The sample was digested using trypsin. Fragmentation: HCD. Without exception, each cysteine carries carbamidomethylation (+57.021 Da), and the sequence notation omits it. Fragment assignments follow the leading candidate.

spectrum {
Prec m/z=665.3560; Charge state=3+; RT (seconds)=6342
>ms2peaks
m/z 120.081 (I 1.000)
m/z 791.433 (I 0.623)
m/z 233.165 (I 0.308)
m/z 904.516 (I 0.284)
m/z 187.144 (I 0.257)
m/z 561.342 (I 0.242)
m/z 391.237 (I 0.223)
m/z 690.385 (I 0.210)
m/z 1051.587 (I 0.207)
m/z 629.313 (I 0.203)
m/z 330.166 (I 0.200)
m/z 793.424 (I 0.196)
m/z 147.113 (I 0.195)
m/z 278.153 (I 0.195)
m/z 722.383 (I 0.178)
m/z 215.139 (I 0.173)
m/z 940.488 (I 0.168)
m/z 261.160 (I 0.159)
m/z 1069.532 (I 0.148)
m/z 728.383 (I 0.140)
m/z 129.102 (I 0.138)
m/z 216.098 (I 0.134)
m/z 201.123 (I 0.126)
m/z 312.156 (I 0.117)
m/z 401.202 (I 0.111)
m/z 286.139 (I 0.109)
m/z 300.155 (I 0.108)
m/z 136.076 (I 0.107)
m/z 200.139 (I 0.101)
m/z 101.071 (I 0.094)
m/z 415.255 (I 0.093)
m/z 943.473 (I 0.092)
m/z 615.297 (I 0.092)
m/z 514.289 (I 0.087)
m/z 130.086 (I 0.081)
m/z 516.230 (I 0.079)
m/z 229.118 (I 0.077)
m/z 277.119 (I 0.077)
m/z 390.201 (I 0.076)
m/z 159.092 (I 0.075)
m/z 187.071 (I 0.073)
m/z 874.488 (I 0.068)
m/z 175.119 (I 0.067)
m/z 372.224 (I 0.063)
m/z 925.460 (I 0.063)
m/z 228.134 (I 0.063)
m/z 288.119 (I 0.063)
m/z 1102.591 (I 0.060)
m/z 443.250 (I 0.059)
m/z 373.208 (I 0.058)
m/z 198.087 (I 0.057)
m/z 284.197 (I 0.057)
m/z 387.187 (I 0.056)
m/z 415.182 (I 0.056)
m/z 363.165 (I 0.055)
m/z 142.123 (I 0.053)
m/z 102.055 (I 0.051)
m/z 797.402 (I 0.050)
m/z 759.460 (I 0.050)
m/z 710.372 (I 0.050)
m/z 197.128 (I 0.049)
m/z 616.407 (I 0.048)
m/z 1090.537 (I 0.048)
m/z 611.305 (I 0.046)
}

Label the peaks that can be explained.
- 147.113: y1
- 278.153: y2
- 391.237: y3
- 561.342: y5
- 690.385: y6
- 791.433: y7
- 904.516: y8
- 1051.587: y9
- 215.139: b2
- 330.166: b3
- 443.250: b4
- 629.313: b6
- 728.383: b7
- 943.473: b9
- 1090.537: b10
- 129.102: y1-H2O
- 130.086: y1-NH3
- 197.128: b2-H2O
- 312.156: b3-H2O
- 611.305: b6-H2O
- 710.372: b7-H2O
- 797.402: b8-H2O
- 925.460: b9-H2O
- 187.144: a2
- 415.255: a4
- 187.071: int. GE
- 198.087: int. SQ-H2O
- 201.123: int. DI-CO
- 216.098: int. SQ
- 229.118: int. DI
- 233.165: int. FL-CO
- 261.160: int. FL
- 284.197: int. GII
- 286.139: int. DIG
- 288.119: int. TEG
- 300.155: int. IGE
- 363.165: int. SQF
- 387.187: int. TDIG
- 401.202: int. LTEG
- 415.182: int. DIGE
- 101.071: imm Q
- 102.055: imm E
- 120.081: imm F

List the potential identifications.
ITDIGEVSQFLTEGIIMK, high, 99%